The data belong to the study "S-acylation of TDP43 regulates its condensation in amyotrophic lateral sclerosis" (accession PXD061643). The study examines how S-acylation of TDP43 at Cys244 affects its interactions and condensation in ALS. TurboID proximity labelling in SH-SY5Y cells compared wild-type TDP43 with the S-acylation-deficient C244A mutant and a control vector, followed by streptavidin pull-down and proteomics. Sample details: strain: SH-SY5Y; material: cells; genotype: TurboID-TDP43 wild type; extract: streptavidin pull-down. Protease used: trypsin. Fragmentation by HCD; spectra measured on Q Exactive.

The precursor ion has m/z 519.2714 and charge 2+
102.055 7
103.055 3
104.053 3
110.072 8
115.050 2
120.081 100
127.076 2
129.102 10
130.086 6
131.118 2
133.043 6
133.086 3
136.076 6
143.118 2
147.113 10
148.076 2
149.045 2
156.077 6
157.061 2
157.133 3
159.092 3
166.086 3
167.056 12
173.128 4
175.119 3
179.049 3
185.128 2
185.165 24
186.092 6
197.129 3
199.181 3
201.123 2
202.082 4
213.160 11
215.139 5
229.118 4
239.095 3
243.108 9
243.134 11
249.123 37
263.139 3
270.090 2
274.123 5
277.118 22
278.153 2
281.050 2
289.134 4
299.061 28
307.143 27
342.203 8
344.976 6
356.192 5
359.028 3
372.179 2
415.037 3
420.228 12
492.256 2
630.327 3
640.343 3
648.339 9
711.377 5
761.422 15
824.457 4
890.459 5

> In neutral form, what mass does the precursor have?
1036.528 Da. Working: subtract the proton mass 1.00728 from the m/z, then multiply by 2.

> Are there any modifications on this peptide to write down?
Yes: carbamidomethylation on C7.

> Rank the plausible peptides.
{"FEIEVLC(+57.02)K": "near certain"}

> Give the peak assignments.
147.113 is y1 +K; 307.143 is y2 +C(+57.02); 420.228 is y3 +L; 648.339 is y5 +EV; 761.422 is y6 +I; 890.459 is y7 +E; 277.118 is b2 +FE; 129.102 is y1-18; 130.086 is y1-17; 289.134 is y2-18; 630.327 is y5-18; 249.123 is a2; 185.165 is VL-28 internal; 201.123 is EV-28 internal; 213.160 is VL internal; 215.139 is EI-28 internal; 229.118 is EV internal; 243.134 is EI internal; 274.123 is LC(+57.02) internal; 342.203 is IEV internal; 372.179 is EIE internal; 102.055 is E immonium; 120.081 is F immonium; 133.043 is C(cam) immonium

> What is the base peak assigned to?
m/z 120.081 corresponds to F immonium, i.e. the immonium ion of phenylalanine.